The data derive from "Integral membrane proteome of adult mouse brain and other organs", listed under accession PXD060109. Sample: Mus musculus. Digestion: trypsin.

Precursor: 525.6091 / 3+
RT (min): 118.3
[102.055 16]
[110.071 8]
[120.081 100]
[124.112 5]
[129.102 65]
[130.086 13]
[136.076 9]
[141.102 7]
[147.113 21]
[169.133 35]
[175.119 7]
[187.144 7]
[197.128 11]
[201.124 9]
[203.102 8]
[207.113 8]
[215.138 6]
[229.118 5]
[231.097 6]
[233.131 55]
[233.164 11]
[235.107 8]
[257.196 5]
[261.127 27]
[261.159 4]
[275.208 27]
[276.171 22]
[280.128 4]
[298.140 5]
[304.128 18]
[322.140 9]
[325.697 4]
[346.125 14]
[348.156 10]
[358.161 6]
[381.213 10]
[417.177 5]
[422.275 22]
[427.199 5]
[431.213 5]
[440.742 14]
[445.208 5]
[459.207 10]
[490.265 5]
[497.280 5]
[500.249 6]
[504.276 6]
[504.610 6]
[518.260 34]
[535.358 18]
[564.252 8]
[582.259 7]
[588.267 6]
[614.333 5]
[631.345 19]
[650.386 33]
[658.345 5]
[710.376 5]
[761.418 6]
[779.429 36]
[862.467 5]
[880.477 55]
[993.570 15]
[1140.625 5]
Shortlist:
1. M[Oxidation]LSSFLTEDLFKK | 0.99
Modifications: oxidation on M1; Calculated mass: 1573.8062 Da; Share of listed intensity explained: 87%; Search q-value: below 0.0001; Protein: Aminopeptidase N (Anpep, P97449); Location: 485-497; Taxon: Mus musculus
Ion assignments:
- 102.06: immonium E
- 120.08: immonium F
- 129.10: y1-H2O
- 130.09: y1-NH3
- 147.11: y1
- 187.14: int(LT-CO)
- 197.13: b2-CH4SO
- 201.12: int(LS)
- 203.10: int(TE-CO)
- 207.11: int(SF-CO)
- 215.14: int(LT)
- 229.12: int(DL)
- 231.10: int(TE)
- 233.13: a2
- 233.16: int(FL-CO)
- 235.11: int(SF)
- 257.20: y2-H2O
- 261.13: b2
- 261.16: int(FL)
- 275.21: y2
- 276.17: int(FK)
- 304.13: int(SSF-H2O)
- 322.14: int(SSF)
- 325.70: y5²⁺
- 346.13: int(TED)
- 348.16: b3
- 358.16: int(EDL)
- 381.21: y6-H2O²⁺
- 417.18: b4-H2O
- 422.28: y3
- 440.74: y7²⁺
- 459.21: int(LTED)
- 497.28: y8²⁺
- 504.28: prec-CH4SO³⁺
- 504.61: prec-CH4SO³⁺ isotope
- 518.26: b5-CH4SO
- 535.36: y4
- 564.25: b5-H2O
- 582.26: b5
- 614.33: y10²⁺
- 631.35: b6-CH4SO
- 650.39: y5
- 761.42: y6-H2O
- 779.43: y6
- 862.47: y7-H2O
- 880.48: y7
- 993.57: y8
- 1140.63: y9